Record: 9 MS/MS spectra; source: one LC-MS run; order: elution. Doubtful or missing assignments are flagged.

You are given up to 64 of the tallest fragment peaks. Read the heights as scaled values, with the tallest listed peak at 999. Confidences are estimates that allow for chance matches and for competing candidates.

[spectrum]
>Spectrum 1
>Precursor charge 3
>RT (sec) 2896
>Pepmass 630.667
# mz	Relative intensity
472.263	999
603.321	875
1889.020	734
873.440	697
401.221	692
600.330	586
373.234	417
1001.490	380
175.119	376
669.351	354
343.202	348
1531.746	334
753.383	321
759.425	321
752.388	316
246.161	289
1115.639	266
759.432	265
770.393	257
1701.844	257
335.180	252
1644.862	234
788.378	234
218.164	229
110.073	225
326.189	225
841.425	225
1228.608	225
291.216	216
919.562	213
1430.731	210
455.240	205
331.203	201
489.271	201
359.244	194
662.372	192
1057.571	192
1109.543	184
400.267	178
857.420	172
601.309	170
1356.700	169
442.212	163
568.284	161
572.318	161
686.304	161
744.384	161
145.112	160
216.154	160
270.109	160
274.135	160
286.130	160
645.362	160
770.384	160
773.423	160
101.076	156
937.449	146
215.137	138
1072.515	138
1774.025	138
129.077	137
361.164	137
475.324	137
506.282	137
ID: [iTRAQ4plex]-TLTGQQVGSDRPYPAR
Match probability: 99%
Source protein: 3-demethoxyubiquinol 3-hydroxylase (coq7, A0A2W1K112)
Organism: Acidithiobacillus ferrooxidans
Identified fragments: 175.12 y1; 343.20 y3; 506.28 y4; 603.32 y5; 759.43 y6; 1430.73 y13; 1531.75 y14; 246.16 b1; 359.24 b2; 645.36 b5; 773.42 b6; 1644.86 b14; 857.42 y7-NH3; 1001.49 y9-NH3; 1228.61 y11-NH3; 218.16 a1

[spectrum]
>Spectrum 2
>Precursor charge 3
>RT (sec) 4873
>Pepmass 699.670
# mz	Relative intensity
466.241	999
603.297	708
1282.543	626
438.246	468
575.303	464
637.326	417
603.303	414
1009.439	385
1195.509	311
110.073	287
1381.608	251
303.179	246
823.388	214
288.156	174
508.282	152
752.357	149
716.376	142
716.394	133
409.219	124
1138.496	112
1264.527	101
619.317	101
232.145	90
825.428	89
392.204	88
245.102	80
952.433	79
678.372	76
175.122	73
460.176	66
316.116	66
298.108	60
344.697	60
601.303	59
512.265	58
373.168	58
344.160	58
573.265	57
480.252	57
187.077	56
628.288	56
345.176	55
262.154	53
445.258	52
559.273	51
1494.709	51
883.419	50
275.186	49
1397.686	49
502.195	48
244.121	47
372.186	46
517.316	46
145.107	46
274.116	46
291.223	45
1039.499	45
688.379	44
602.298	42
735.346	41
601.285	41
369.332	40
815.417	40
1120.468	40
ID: [iTRAQ4plex]-SAYHLVSGEGEADEVFSR
Match probability: 99%
Source protein: Adenylate kinase (adk, B7J488)
Organism: Acidithiobacillus ferrooxidans
Identified fragments: 175.12 y1; 262.15 y2; 409.22 y3; 508.28 y4; 637.33 y5; 752.36 y6; 823.39 y7; 952.43 y8; 1009.44 y9; 1138.50 y10; 1195.51 y11; 1282.54 y12; 1381.61 y13; 1494.71 y14; 232.15 b1; 303.18 b2; 466.24 b3; 603.30 b4; 716.38 b5; 480.25 b8++; 619.32 y5-H2O; 1264.53 y12-H2O; 275.19 a2; 438.25 a3; 575.30 a4; 373.17 VSGE internal; 110.07 Imm-H; 145.11 cleaved tag

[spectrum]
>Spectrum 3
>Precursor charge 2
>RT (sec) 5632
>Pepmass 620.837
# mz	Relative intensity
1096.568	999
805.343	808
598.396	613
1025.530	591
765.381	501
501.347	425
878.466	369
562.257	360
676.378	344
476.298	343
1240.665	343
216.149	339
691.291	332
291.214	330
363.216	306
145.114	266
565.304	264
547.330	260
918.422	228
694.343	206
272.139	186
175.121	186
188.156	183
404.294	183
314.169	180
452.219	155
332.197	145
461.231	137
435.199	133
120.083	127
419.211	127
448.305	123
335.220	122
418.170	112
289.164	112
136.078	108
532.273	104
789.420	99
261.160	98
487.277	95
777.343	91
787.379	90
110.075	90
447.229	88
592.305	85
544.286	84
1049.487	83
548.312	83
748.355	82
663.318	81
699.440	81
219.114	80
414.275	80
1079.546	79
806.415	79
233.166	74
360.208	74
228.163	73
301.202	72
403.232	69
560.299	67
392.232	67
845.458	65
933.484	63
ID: [iTRAQ4plex]-AFLAEIYNR
Match probability: 99%
Source protein: DNA-directed RNA polymerase subunit beta (rpoB, B5ELX2)
Organism: Acidithiobacillus ferrooxidans
Identified fragments: 175.12 y1; 289.16 y2; 452.22 y3; 565.30 y4; 694.34 y5; 765.38 y6; 878.47 y7; 1025.53 y8; 216.15 b1; 363.22 b2; 476.30 b3; 547.33 b4; 676.38 b5; 272.14 y2-NH3; 435.20 y3-NH3; 748.36 y6-NH3; 335.22 a2; 448.31 a3; 1240.67 precursor; 314.17 LAE internal; 120.08 Imm-F; 136.08 Imm-Y

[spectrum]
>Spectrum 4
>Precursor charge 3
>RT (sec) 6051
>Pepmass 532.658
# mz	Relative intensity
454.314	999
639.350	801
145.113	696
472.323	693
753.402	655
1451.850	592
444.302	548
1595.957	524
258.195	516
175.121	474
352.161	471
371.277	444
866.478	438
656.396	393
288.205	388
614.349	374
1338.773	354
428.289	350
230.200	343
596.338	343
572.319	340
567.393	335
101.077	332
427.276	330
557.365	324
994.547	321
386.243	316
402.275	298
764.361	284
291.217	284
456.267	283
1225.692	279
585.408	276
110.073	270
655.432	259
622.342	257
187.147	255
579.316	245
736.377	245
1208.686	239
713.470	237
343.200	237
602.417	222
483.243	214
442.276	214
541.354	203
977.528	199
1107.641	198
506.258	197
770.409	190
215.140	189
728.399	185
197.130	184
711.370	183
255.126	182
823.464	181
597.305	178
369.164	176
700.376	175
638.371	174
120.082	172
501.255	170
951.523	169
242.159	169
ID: [iTRAQ4plex]-IITIQINPDRIR
Match probability: 99%
Source protein: Polyribonucleotide nucleotidyltransferase (pnp, B5EMD4)
Organism: Acidithiobacillus ferrooxidans
Identified fragments: 175.12 y1; 288.21 y2; 444.30 y3; 656.40 y5; 1225.69 y10; 1338.77 y11; 258.20 b1; 371.28 b2; 472.32 b3; 585.41 b4; 713.47 b5; 427.28 y3-NH3; 638.37 y5-H2O; 639.35 y5-NH3; 753.40 y6-NH3; 866.48 y7-NH3; 994.55 y8-NH3; 1107.64 y9-NH3; 1208.69 y10-NH3; 454.31 b3-H2O; 567.39 b4-H2O; 230.20 a1; 197.13 IT-H2O internal; 215.14 IT internal; 343.20 TIQ internal

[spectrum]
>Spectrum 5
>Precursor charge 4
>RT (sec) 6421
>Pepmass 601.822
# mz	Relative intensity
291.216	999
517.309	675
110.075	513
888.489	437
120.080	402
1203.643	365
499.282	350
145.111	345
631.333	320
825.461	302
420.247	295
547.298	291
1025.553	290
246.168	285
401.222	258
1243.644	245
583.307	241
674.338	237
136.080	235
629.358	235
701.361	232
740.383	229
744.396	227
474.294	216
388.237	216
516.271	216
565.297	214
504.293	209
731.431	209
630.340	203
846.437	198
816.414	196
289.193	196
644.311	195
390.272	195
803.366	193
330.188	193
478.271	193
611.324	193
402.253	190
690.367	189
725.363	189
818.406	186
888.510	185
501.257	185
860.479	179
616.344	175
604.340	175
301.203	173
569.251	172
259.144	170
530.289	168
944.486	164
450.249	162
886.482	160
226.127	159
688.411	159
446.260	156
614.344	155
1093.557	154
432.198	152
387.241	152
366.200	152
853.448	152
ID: [iTRAQ4plex]-SREEFIAIM[Oxidation]AELHLSEPK[iTRAQ4plex]
Match probability: 45%
Identified fragments: 291.22 y1; 517.31 y3; 604.34 y4; 388.24 b2; 259.14 b3++; 944.49 b15++; 499.28 b3-H2O; 120.08 Imm-F

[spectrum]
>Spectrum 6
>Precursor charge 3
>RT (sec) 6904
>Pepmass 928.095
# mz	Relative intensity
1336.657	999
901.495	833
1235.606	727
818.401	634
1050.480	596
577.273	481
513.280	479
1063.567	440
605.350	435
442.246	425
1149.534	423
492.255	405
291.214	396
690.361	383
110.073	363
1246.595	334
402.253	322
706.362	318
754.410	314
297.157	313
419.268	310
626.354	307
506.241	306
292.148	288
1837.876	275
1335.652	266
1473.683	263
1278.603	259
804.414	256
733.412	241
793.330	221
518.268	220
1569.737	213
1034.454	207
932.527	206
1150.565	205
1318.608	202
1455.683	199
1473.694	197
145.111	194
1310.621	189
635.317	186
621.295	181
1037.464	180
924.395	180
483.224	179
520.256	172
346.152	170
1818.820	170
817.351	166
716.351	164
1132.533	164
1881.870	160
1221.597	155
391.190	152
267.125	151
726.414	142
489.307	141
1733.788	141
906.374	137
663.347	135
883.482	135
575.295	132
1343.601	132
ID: [iTRAQ4plex]-M[Oxidation]VDALQFSEEHGEVC[Methylthio]PAQWQK[iTRAQ4plex]
Match probability: 99%
Source protein: Thioredoxin peroxidase (DN052_02080, A0A2W1KHJ0)
Organism: Acidithiobacillus ferrooxidans
Identified fragments: 291.21 y1; 419.27 y2; 605.35 y3; 733.41 y4; 901.50 y6; 1050.48 y7; 575.30 y8++; 1278.60 y9; 1335.65 y10; 292.15 b1; 506.24 b3; 577.27 b4; 690.36 b5; 1310.62 b10; 402.25 y2-NH3; 1132.53 y8-NH3; 1318.61 y10-NH3; 1455.68 y11-NH3; 513.28 b4-CH4SO; 1569.74 b13-CH4SO; 297.16 PAQ internal; 110.07 Imm-H

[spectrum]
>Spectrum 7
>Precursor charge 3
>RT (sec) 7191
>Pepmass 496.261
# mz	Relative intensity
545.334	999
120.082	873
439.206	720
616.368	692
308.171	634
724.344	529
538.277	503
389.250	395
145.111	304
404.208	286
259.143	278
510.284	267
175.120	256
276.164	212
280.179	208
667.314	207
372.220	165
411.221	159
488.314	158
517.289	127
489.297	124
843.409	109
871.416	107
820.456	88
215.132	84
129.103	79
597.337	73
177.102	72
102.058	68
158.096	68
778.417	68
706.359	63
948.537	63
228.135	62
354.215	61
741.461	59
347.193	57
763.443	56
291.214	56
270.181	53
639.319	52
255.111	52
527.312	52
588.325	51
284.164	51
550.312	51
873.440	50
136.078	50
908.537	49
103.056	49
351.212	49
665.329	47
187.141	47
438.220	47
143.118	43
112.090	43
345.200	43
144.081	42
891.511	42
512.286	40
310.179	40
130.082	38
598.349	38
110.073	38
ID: [iTRAQ4plex]-YMVEGFAGVLTR
Match probability: 99%
Source protein: Adenosylhomocysteinase (ahcY, A0A2W1K676)
Organism: Acidithiobacillus ferrooxidans
Identified fragments: 175.12 y1; 276.16 y2; 389.25 y3; 488.31 y4; 545.33 y5; 616.37 y6; 763.44 y7; 820.46 y8; 308.17 b1; 439.21 b2; 538.28 b3; 667.31 b4; 724.34 b5; 871.42 b6; 259.14 y2-NH3; 372.22 y3-NH3; 280.18 a1; 411.22 a2; 510.28 a3; 639.32 a4; 843.41 a6; 270.18 GVL internal; 120.08 Imm-F; 136.08 Imm-Y

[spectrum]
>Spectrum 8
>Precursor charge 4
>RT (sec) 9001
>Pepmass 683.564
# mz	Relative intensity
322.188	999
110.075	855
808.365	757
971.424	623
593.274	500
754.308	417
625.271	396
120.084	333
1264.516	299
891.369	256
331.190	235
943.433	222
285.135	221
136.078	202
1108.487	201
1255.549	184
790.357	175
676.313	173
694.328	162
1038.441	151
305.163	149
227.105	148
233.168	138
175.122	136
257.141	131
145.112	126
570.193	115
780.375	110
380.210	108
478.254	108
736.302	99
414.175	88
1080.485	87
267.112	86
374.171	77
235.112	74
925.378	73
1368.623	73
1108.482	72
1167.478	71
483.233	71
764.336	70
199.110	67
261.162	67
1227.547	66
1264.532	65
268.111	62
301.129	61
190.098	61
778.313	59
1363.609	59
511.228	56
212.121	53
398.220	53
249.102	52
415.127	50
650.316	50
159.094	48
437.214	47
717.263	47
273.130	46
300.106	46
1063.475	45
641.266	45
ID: [iTRAQ4plex]-WFDTNYHFIVPEFHEGMDFR
Match probability: 99%
Source protein: 5-methyltetrahydropteroyltriglutamate--homocysteine methyltransferase (metE, B5ELU7)
Organism: Acidithiobacillus ferrooxidans
Identified fragments: 175.12 y1; 322.19 y2; 437.21 y3; 625.27 y5; 754.31 y6; 891.37 y7; 1038.44 y8; 1167.48 y9; 1264.53 y10; 1363.61 y11; 331.19 b1; 478.25 b2; 593.27 b3; 694.33 b4; 808.37 b5; 971.42 b6; 1108.49 b7; 1255.55 b8; 1368.62 b9; 305.16 y2-NH3; 736.30 y6-H2O; 676.31 b4-H2O; 790.36 b5-H2O; 780.38 a5; 943.43 a6; 285.14 HF internal; 301.13 YH internal; 374.17 PEF internal; 414.18 EFH internal; 511.23 PEFH internal; 120.08 Imm-F; 136.08 Imm-Y; 159.09 Imm-W

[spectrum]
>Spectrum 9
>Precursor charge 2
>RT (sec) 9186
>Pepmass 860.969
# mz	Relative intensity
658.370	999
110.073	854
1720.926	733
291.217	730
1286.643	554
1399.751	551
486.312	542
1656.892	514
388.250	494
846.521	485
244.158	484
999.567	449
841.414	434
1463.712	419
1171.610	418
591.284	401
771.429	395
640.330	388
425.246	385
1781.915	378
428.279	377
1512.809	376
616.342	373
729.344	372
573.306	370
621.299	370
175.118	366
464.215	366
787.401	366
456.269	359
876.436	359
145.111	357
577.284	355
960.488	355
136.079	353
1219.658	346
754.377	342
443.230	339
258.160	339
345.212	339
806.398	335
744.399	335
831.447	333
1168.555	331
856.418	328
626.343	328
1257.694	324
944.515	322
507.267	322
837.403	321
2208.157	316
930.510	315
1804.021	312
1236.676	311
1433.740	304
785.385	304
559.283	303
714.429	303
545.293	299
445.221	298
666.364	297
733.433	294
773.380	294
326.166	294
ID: [iTRAQ4plex]-LLDGDLIDLSSM[Oxidation]IR
Match probability: 90%
Source protein: GDP-mannose 4,6-dehydratase (gmd, A0A2W1KM14)
Organism: Acidithiobacillus ferrooxidans
Identified fragments: 175.12 y1; 837.40 y7; 1463.71 y13; 486.31 b3; 771.43 b6; 999.57 b8; 1433.74 b12; 591.28 y5-H2O; 1286.64 y12-CH4SO; 640.33 b5-H2O; 1720.93 precursor

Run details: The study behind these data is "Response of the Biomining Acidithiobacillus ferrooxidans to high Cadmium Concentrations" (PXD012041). The biological material was derived from Acidithiobacillus ferrooxidans ATCC 53993. Recorded for this sample: strain: ATCC 53993; material: cells; itraq mix: control (114), adapted to 100 mM CdSO4 (115), 60 min shock in 75 mM CdSO4 (116). The enzyme used for digestion was trypsin. The data come from TripleTOF 5600.